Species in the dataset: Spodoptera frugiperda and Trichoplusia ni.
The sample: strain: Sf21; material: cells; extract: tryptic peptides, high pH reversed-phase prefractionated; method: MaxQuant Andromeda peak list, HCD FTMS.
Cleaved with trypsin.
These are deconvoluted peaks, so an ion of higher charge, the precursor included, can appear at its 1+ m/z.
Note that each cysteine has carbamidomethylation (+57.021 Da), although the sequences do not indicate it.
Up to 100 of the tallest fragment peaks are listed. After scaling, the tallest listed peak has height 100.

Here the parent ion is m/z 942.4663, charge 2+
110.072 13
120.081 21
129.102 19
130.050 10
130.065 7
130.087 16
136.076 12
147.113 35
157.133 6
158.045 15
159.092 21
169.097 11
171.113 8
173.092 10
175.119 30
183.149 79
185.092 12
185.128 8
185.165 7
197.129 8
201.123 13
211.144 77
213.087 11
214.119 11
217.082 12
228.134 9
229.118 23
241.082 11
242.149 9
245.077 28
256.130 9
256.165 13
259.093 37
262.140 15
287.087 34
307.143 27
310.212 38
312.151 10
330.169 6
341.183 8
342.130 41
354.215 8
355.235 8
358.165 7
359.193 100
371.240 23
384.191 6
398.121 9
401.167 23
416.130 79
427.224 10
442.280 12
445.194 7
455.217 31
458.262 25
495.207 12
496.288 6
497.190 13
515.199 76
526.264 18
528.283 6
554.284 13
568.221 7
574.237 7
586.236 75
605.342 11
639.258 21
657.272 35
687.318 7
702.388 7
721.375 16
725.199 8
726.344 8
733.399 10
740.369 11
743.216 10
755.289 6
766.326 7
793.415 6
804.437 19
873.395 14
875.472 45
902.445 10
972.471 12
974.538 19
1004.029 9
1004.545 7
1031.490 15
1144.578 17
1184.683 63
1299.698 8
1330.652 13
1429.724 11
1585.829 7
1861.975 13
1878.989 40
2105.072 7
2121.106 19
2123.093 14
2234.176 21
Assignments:
  147.113 y1+ +K
  262.140 y2+ +D
  359.193 y3+ +P
  458.262 y4+ +V
  902.445 y8+
  1031.490 y9+ +E
  1144.578 y10+ +L
  1330.652 y11+ +W
  1429.724 y12+ +V
  245.077 b2+ +DE
  342.130 b3+ +P
  455.217 b4+ +I
  554.284 b5+ +V
  740.369 b6+ +W
  129.102 y1-H2O+
  130.087 y1-NH3+
  341.183 y3-H2O+
  217.082 a2+
  310.212 internal PIV
  330.169 internal LES
  445.194 internal SEEV
  528.283 internal VWLE
  159.092 imm W
Candidate sequences:
1. DEPIVWLESEEVVPDK [confident]
Calculated mass: 1882.9200 Da
Explained intensity: 26%
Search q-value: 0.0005
Species: Spodoptera frugiperda
Order not shown by the fragments: D1-E2, S9-V12